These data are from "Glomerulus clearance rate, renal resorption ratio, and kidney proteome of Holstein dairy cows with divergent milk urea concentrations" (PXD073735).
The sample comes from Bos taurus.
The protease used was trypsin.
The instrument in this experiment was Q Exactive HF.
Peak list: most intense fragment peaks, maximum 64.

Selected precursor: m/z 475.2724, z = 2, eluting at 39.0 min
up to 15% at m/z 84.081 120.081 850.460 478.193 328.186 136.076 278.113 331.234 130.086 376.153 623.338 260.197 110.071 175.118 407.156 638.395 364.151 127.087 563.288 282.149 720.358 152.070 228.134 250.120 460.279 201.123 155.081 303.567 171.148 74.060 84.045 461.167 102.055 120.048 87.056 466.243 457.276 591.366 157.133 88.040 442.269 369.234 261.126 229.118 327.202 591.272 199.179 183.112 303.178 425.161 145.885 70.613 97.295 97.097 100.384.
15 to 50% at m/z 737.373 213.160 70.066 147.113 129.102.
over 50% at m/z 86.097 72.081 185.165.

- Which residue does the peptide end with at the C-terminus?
  K, lysine.

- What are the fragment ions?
  147.113 y1, 260.197 y2, 331.234 y3, 460.279 y4, 623.338 y5, 737.373 y6, 850.460 y7, 213.160 b2, 327.202 b3, 129.102 y1-H2O, 130.086 y1-NH3, 442.269 y4-H2O, 720.358 y6-NH3, 185.165 a2, 228.134 internal LN, 250.120 internal NY-CO, 278.113 internal NY, 364.151 internal YEA, 407.156 internal NYE, 478.193 internal NYEA, 72.081 Imm-V, 84.045 Imm-E-H2O, 84.081 Imm-K-NH3, 86.097 Imm-L/I, 87.056 Imm-N, 102.055 Imm-E, 136.076 Imm-Y

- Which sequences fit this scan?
  1) VLNYEALK, probability 99%

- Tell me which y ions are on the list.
  y1, y2, y3, y4, y5, y6 and y7.